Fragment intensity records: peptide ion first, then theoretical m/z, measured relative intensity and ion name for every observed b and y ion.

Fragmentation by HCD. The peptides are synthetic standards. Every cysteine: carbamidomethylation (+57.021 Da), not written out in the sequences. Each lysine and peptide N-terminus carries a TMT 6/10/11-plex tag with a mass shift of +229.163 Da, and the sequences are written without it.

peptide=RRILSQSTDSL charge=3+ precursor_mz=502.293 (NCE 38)
643.873[100] <b9 2+>
132.102[21] <y1>
219.134[15] <y2>
687.389[9] <b10 2+>
492.319[8] <b6 2+>
586.359[8] <b8 2+>
535.835[6] <b7 2+>
428.290[2] <b5 2+>
384.774[1] <b4 2+>

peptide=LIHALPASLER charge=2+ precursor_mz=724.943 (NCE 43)
343.254[100] <b1>
456.338[48] <b2>
175.119[35] <y1>
672.367[33] <y6>
593.397[32] <b3>
664.434[31] <b4>
856.489[22] <y8>
993.548[21] <y9>
777.518[15] <b5>
785.452[10] <y7>
1106.632[9] <y10>
389.263[8] <b5 2+>
417.246[4] <y3>
504.278[3] <y4>

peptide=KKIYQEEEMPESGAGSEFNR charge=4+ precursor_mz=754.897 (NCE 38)
868.513[100] <b8 2+>
579.345[71] <b8 3+>
803.992[52] <b7 2+>
924.417[48] <y9>
536.331[42] <b7 3+>
709.326[33] <y6>
1150.512[30] <y11>
739.471[26] <b6 2+>
837.385[24] <y8>
934.034[21] <b9 2+>
175.119[19] <y1>
493.316[18] <b6 3+>
1053.460[15] <y10>
436.230[13] <y3>
674.950[13] <b5 2+>
780.363[13] <y7>
529.389[9] <b3 2+>
610.920[9] <b4 2+>
623.025[9] <b9 3+>
652.305[9] <y5>
450.302[8] <b5 3+>
565.273[7] <y4>
575.760[5] <y11 2+>
587.428[5] <b1>
289.162[4] <y2>
472.847[4] <b2 2+>
407.616[3] <b4 3+>
1047.081[3] <b11 2+>
294.218[2] <b1 2+>
353.262[2] <b3 3+>
698.390[2] <b11 3+>
1281.553[2] <y12>

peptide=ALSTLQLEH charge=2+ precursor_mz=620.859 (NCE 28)
156.077[100] <y1>
1085.640[84] <b8>
843.514[69] <b6>
956.598[38] <b7>
715.455[30] <b5>
602.371[26] <b4>
285.119[23] <y2>
398.203[13] <y3>
414.291[6] <b2>
501.323[5] <b3>
301.207[4] <b1>
526.262[4] <y4>
639.346[2] <y5>
827.426[2] <y7>
940.510[2] <y8>
740.394[1] <y6>

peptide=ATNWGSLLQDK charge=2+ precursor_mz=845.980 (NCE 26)
376.276[100] <y1>
1315.684[48] <b10>
301.207[24] <b1>
989.583[24] <y7>
516.298[19] <b3>
619.361[19] <y3>
702.377[19] <b4>
402.255[14] <b2>
491.303[14] <y2>
732.445[14] <y4>
959.515[14] <b7>
1072.599[14] <b8>
759.399[10] <b5>
932.561[10] <y6>
1175.662[10] <y8>
1200.657[10] <b9>
1289.705[10] <y9>
1390.753[10] <y10>

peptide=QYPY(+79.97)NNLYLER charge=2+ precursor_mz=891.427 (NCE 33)
358.229[100] <b1>
521.292[88] <b2>
1261.561[52] <y9>
175.119[40] <y1>
1424.625[25] <y10>
417.246[12] <y3>
580.309[11] <y4>
1089.460[11] <b6>
304.162[10] <y2>
1202.544[10] <b7>
1607.734[7] <b10>
693.393[6] <y5>
1365.608[6] <b8>
631.284[5] <y9 2+>
975.417[5] <b5>
712.816[4] <y10 2+>
807.436[4] <y6>
861.375[3] <b4>
921.479[3] <y7>
1164.509[3] <y8>
1478.692[3] <b9>

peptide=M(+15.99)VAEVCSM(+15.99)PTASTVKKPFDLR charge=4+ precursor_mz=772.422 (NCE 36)
959.580[100] <y13 2+>
288.203[95] <y2>
676.354[51] <b4>
775.422[31] <b5>
640.056[26] <y13 3+>
860.530[14] <y11 2+>
911.054[13] <y12 2+>
547.311[11] <b3>
825.011[11] <y10 2+>
935.453[10] <b6>
175.119[9] <y1>
476.274[8] <b2>
647.351[7] <y5>
1022.485[7] <b7>
377.206[4] <b1>
1076.614[4] <y15 2+>
681.437[3] <y7 2+>
689.068[3] <y14 3+>
771.422[3] <y16 3+>
781.495[3] <y9 2+>
933.828[3] <b19 3+>
1033.098[3] <y14 2+>
1156.629[3] <y16 2+>
574.022[2] <y11 3+>
718.078[2] <y15 3+>
1169.520[2] <b8>
403.230[1] <y3>
607.705[1] <y12 3+>
730.971[1] <y8 2+>
846.463[1] <b17 3+>

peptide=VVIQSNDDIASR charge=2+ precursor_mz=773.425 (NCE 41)
329.239[100] <b1>
446.272[100] <y4>
428.307[86] <b2>
561.299[55] <y5>
175.119[51] <y1>
541.391[44] <b3>
669.450[30] <b4>
1100.578[30] <b8>
1217.612[24] <y11>
1118.544[20] <y10>
333.188[15] <y3>
877.401[13] <y8>
262.151[11] <y2>
1005.460[10] <y9>
985.552[8] <b7>
756.482[7] <b5>
676.326[5] <y6>
790.369[4] <y7>
870.525[2] <b6>

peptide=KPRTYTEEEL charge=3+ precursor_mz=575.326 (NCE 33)
732.417[100] <b8 2+>
796.938[94] <b9 2+>
132.102[44] <y1>
667.895[35] <b7 2+>
294.218[8] <b1 2+>
261.145[5] <y2>
603.374[5] <b6 2+>
587.428[3] <b1>
1137.542[3] <y9>
420.795[2] <b3 2+>
552.850[2] <b5 2+>

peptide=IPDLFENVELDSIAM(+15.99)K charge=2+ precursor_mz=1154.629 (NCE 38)
343.254[100] <b1>
555.334[52] <b3>
376.276[26] <y1>
668.418[13] <b4>
594.348[11] <y3>
794.464[9] <y5>
944.529[8] <b6>
1058.572[8] <b7>
815.486[7] <b5>
523.311[6] <y2>
1286.683[6] <b9>
1157.640[5] <b8>
1514.794[4] <b11>
909.491[3] <y6>
1022.575[3] <y7>
1151.618[3] <y8>
440.307[2] <b2>
707.432[2] <y4>
1364.729[2] <y10>
1399.767[2] <b10>
1601.826[2] <b12>